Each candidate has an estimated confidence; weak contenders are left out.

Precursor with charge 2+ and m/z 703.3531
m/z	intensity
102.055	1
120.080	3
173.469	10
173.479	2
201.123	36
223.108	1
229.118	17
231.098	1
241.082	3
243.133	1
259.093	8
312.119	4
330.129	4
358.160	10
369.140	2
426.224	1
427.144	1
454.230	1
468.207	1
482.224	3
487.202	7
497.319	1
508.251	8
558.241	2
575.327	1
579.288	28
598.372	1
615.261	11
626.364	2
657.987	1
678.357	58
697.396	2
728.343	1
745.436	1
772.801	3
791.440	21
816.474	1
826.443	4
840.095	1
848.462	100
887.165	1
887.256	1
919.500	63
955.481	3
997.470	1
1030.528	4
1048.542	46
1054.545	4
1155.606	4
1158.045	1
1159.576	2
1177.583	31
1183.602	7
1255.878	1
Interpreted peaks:
mz,ion
223.108,y2
508.251,y4
579.288,y5
678.357,y6
791.440,y7
848.462,y8
919.500,y9
1048.542,y10
1177.583,y11
229.118,b2
358.160,b3
487.202,b4
558.241,b5
615.261,b6
728.343,b7
1054.545,b10
1183.602,b11
1030.528,y10-H2O
1159.576,y11-H2O
201.123,a2
1155.606,a11
231.098,internal EE-CO
241.082,internal EE-H2O
243.133,internal IE
259.093,internal EE
312.119,internal EEA-H2O
330.129,internal EEA
102.055,Imm-E
120.080,Imm-F
Interpretation: DIEEAGIVAREFG (99%)
Formula: C61H96N16O22; Theoretical neutral mass: 1404.6885 Da; Precursor mass error: +2.2 ppm; Matched intensity: 91%; Backbone bonds with an ion: 10 of 12; Protein's organism: Homo sapiens; Residues the ladder does not order: D1-I2, F12-G13

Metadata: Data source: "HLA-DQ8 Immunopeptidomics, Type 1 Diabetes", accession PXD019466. The sample was taken from Homo sapiens. Sample details: material: B lymphoblastoid cells (EBV-transformed), HLA-DQ8 immunopurified peptides; extract: anti-HLA-DQ immunoaffinity, acid elution. No protease digestion was performed before the peptides were measured. Data acquired on Orbitrap Fusion.